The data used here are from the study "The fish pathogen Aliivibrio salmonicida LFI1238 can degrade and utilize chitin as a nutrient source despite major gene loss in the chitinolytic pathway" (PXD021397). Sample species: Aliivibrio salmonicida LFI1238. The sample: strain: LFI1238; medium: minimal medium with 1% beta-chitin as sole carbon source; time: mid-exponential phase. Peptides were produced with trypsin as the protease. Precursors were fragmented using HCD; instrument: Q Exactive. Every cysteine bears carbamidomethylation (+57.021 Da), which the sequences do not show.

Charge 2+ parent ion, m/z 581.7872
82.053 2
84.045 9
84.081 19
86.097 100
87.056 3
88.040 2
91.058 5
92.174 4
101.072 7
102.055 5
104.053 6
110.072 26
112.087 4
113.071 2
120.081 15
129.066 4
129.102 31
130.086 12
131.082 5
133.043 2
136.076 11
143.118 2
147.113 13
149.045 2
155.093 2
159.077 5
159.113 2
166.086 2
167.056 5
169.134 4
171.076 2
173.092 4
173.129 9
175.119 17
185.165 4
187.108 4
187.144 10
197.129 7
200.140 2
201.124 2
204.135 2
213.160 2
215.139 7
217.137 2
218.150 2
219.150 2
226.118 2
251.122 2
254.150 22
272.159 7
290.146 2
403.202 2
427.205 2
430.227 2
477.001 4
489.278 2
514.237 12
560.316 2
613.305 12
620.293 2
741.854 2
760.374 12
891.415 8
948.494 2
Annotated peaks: 175.12 (y1) | 290.15 (y2) | 427.21 (y3) | 514.24 (y4) | 613.31 (y5) | 760.37 (y6) | 891.42 (y7) | 159.08 (b2) | 272.16 (b3) | 403.20 (b4) | 254.15 (b3-H2O) | 131.08 (a2) | 159.11 (int(VS-CO)) | 187.11 (int(VS)) | 187.14 (int(TL-CO)) | 197.13 (int(TL-H2O)) | 215.14 (int(TL)) | 86.10 (imm. L/I) | 88.04 (imm. D) | 104.05 (imm. M) | 110.07 (imm. H) | 112.09 (imm. R-NH3) | 120.08 (imm. F)
First choice: GTLMFVSHDR
Confidence: 99%
Formula: C50H79N15O15S
Matched intensity: 60%
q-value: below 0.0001
Protein match: Probable ATP-binding protein YbiT (VSAL_II0911, B6ESH6)
Residues: 478-487
Organism: Aliivibrio salmonicida
Residues whose order the peaks leave open: G1-T2